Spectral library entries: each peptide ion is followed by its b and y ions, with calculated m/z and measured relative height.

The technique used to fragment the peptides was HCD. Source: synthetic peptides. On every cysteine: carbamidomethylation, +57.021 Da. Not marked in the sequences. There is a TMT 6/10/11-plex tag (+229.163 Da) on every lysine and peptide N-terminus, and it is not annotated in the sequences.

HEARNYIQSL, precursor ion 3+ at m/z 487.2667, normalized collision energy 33
110.071[20] <imm. H> | 132.102[310] <y1> | 219.134[380] <y2> | 248.639[10] <b2(2+)> | 284.158[30] <b3(2+)> | 347.193[10] <y3>
362.209[40] <b4(2+)> | 367.229[40] <b1> | 419.230[170] <b5(2+)> | 496.272[80] <b2> | 500.762[990] <b6(2+)> | 557.304[1000] <b7(2+)>
621.333[940] <b8(2+)> | 664.849[200] <b9(2+)> | 1000.516[20] <b6> | 1113.600[30] <b7>

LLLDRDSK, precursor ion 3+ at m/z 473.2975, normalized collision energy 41
343.254[860] <b1> | 367.722[590] <y4(2+)> | 376.276[420] <y1> | 420.779[70] <b5(2+)> | 425.235[40] <y5(2+)> | 456.338[1000] <b2>
463.308[840] <y2> | 478.292[190] <b6(2+)> | 481.777[80] <y6(2+)> | 521.808[60] <b7(2+)> | 538.319[190] <y7(2+)> | 569.422[310] <b3>
578.335[550] <y3> | 684.449[570] <b4> | 1075.631[40] <y7>

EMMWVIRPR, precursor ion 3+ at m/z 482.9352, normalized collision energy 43
175.119[350] <y1> | 214.640[10] <y3(2+)> | 271.182[60] <y4(2+)> | 272.172[410] <y2> | 320.716[40] <y5(2+)> | 359.213[700] <b1>
413.756[80] <y6(2+)> | 428.273[40] <y3> | 479.276[60] <y7(2+)> | 490.253[1000] <b2> | 541.357[120] <y4> | 544.796[130] <y8(2+)>
588.317[20] <b7(2+)> | 621.294[770] <b3> | 636.843[20] <b8(2+)> | 640.425[110] <y5> | 807.373[160] <b4> | 826.505[70] <y6>
906.442[50] <b5> | 957.545[30] <y7> | 1088.586[10] <y8>

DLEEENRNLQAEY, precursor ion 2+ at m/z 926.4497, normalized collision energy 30
182.081[50] <y1> | 311.124[30] <y2> | 345.197[490] <b1> | 382.161[20] <y3> | 458.281[150] <b2> | 510.219[20] <y4>
558.280[140] <b7(2+)> | 587.324[200] <b3> | 615.302[150] <b8(2+)> | 671.844[130] <b9(2+)> | 716.366[190] <b4> | 735.873[560] <b10(2+)>
771.391[330] <b11(2+)> | 835.913[1000] <b12(2+)> | 845.409[610] <b5> | 893.448[50] <y7> | 959.452[70] <b6> | 1007.490[200] <y8>
1115.553[20] <b7> | 1136.533[90] <y9> | 1229.596[20] <b8> | 1265.576[100] <y10> | 1342.680[20] <b9> | 1394.618[60] <y11>
1470.739[20] <b10> | 1507.702[130] <y12>